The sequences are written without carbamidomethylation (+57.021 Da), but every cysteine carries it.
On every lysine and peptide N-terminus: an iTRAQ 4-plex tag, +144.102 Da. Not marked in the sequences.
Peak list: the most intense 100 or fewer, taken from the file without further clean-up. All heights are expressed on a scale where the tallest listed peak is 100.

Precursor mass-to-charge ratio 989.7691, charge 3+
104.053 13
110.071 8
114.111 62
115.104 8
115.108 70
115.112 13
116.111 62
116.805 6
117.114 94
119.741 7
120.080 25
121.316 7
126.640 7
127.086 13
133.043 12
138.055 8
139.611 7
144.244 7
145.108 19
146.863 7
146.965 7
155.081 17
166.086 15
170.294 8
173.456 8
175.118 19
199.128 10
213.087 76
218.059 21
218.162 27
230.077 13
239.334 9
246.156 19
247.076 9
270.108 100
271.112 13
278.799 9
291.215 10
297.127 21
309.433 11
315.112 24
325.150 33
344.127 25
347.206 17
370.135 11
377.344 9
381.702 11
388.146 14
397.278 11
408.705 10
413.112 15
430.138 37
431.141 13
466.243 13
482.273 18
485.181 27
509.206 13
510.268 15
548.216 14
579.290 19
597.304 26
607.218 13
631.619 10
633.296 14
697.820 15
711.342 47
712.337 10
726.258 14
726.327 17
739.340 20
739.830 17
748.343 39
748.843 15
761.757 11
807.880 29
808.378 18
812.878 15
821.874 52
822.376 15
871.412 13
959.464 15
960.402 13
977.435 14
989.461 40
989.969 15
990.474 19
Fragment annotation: 166.086 is y1 | 297.127 is y2 | 509.206 is y4 | 726.258 is y6 | 246.156 is b1 | 347.206 is b2 | 510.268 is b3 | 597.304 is b4 | 711.342 is b5 | 633.296 is b10++ | 697.820 is b11++ | 748.343 is b12++ | 821.874 is b13++ | 871.412 is b14++ | 548.216 is y5-H2O | 579.290 is b4-H2O | 977.435 is b8-NH3 | 739.340 is b12-H2O++ | 739.830 is b12-NH3++ | 812.878 is b13-H2O++ | 218.162 is a1 | 482.273 is a3 | 270.108 is int(GPD) | 315.112 is int(CGP) | 344.127 is int(PDM) | 388.146 is int(NDGT) | 430.138 is int(CGPD) | 104.053 is imm M | 120.080 is imm F | 133.043 is imm C(cam) | 145.108 is cleaved tag | 114.111 is tag reporter | 115.104 is tag reporter | 115.108 is tag reporter | 115.112 is tag reporter | 116.111 is tag reporter | 117.114 is tag reporter | 271.112 is int(GPD) isotope | 431.141 is int(CGPD) isotope | 748.843 is b12++ isotope | 822.376 is b13++ isotope
Ranked matches:
1) TTYSNPADRDETFVNDGTICGPDMF - very strong
Mods: only the fixed ones; Formula: C123[13C]3H187N32[15N]O46S2; Calculated mass: 2966.2820 Da; Precursor error: +1.2 ppm; Share of listed intensity explained: 63%; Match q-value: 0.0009; Source protein: Disintegrin and metalloproteinase domain-containing protein 5 (Adam5, Q3TTE0)

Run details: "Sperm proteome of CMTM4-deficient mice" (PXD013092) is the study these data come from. Sampled organism(s): Mus musculus. Sample conditions: material: sperm; itraq mix: Cmtm4 knockout and wild type. Protease: trypsin. Acquisition instrument: Q Exactive.